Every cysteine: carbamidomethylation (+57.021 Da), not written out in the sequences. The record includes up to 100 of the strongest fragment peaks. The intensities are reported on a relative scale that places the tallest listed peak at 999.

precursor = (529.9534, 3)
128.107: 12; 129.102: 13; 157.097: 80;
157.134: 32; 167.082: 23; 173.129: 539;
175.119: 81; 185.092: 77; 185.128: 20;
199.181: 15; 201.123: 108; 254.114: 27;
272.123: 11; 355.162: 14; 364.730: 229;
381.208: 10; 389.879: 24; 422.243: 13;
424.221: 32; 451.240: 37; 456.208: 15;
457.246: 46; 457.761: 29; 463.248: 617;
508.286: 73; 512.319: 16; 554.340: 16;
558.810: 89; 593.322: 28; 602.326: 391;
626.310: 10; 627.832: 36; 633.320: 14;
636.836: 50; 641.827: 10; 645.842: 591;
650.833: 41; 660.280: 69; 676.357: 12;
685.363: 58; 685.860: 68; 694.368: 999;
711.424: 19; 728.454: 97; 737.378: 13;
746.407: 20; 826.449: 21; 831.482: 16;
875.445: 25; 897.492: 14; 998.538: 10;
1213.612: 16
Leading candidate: SLPSSTTADGNILRR
Match probability: 99%
PTMs: none | Chemical formula: C65H114N22O24 | Monoisotopic mass: 1586.8376 Da | Error: +0.5 ppm | Matched intensity: 88% | Backbone bonds with an ion: 9 of 14 | Protein: PABIR family member 1 (PABIR3, Q6P4D5) | Position in protein: 12-26 | Measured neutral mass: 1586.838 Da | Order not shown by the fragments: S1-L2, G10-R14
Peaks accounted for: {"y1": 175.119, "y6": 728.454, "y6++": 364.730, "y7++": 422.243, "y8++": 457.761, "y9++": 508.286, "y10++": 558.810, "y11++": 602.326, "y12++": 645.842, "y13++": 694.368, "y13+++": 463.248, "b2": 201.123, "y6-NH3": 711.424, "y7-NH3": 826.449, "y8-NH3": 897.492, "y9-NH3": 998.538, "y11-H2O++": 593.322, "y12-H2O++": 636.836, "y13-H2O++": 685.363, "y13-NH3++": 685.860, "a2": 173.129, "int PS-CO": 157.097, "int PS-H2O": 167.082, "int PS": 185.092, "int PSS-H2O": 254.114, "int PSS": 272.123}

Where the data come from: Species: Homo sapiens. The proteins were cleaved with trypsin. Fragmentation by HCD.